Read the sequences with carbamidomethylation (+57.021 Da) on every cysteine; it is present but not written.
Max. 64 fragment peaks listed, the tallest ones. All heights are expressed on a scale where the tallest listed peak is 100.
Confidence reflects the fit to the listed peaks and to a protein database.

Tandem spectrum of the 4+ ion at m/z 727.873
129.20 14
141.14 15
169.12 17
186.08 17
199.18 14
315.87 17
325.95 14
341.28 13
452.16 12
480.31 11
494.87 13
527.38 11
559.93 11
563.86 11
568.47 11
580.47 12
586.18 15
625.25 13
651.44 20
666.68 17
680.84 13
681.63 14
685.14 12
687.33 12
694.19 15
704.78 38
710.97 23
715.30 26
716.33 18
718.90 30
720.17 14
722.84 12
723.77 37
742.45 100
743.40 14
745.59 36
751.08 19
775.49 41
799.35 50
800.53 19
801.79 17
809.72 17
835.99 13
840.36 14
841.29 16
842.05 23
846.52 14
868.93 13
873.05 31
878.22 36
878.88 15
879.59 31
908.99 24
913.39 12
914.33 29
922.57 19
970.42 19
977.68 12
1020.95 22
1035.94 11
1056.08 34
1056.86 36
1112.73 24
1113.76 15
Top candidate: ANSNQAVLATLAHQGAGMDIVSEGELRR
ID confidence: almost certain, 99%
Other candidates: none close
Calculated monoisotopic mass: 2907.4621 Da
Explained intensity: 43%
Protein: Diaminopimelate decarboxylase (lysA, A0A1S1NZ40)
Location: 61-88
Precursor neutral mass: 2907.463 Da
Residues whose order the peaks leave open: A1-N2, N4-A6, G15-A16, G17-V21, S22-E23, G24-R28
Ions assigned: b2-NH3 169.12; b2 186.08; y5²⁺ 315.87; b6 586.18; y12²⁺ 681.63; b7 685.14; y20³⁺ 704.78; prec-H2O⁴⁺ 723.77; y21³⁺ or y6-NH3 742.45; y14²⁺ 745.59; y22³⁺ 775.49; y15²⁺ 809.72; y7 846.52; b18²⁺ or y16-H2O²⁺ 868.93; y16²⁺ 878.22; y25³⁺ 879.59; y17²⁺ 913.39; b10 970.42; y19²⁺ 1020.95; y20²⁺ 1056.08; y21²⁺ 1112.73

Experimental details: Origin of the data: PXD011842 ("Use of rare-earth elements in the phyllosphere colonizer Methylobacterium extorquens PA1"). The sample analysed here came from Methylorubrum extorquens PA1. The protease here was trypsin. The measurements used Orbitrap Fusion as the mass spectrometer and HCD for fragmentation. Fragment masses are of low resolution, good to about 0.5 m/z.